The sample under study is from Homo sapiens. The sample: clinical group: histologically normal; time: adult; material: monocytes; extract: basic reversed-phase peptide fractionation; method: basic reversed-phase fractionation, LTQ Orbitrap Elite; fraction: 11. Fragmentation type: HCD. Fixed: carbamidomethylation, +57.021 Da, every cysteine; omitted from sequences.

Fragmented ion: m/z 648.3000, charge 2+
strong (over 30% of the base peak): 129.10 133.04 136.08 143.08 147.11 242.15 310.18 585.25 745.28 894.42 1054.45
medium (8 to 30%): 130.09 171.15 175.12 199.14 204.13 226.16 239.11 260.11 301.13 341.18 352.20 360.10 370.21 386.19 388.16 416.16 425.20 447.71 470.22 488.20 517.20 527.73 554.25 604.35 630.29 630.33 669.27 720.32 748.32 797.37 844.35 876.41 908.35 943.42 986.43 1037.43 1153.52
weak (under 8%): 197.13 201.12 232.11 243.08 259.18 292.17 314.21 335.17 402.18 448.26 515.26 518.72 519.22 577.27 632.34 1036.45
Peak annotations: {"147.11": "y1 +K", "310.18": "y2 +Y", "425.20": "y3 +D", "554.25": "y4 +E", "669.27": "y5 +D", "797.37": "y6 +K", "894.42": "y7 +P", "447.71": "y7^2", "1054.45": "y8 +C", "527.73": "y8^2", "1153.52": "y9 +V", "577.27": "y9^2", "143.08": "b1 +[Carbamyl]-V", "242.15": "b2 +V", "402.18": "b3 +C", "986.43": "b8", "129.10": "y1-H2O", "130.09": "y1-NH3", "292.17": "y2-H2O", "876.41": "y7-H2O", "1037.43": "y8-NH3", "518.72": "y8-H2O^2", "519.22": "y8-NH3^2", "226.16": "internal PK", "232.11": "internal VC-CO", "260.11": "internal VC", "341.18": "internal PKD", "360.10": "internal DED", "386.19": "internal CPK", "470.22": "internal PKDE", "488.20": "internal KDED", "585.25": "internal PKDED", "748.32": "internal PKDEDY", "133.04": "imm. C(cam)", "136.08": "imm. Y"}
Proposed sequence: [Carbamyl]-VVCPKDEDYK
Est. probability: 99%
Chemical formula: C55H86N14O20S; Calculated mass: 1294.5864 Da; Mass error: -0.7 ppm; Share of listed intensity explained: 73%; Bonds covered: 9 of 9; Species: Homo sapiens; Residues the ladder does not order: none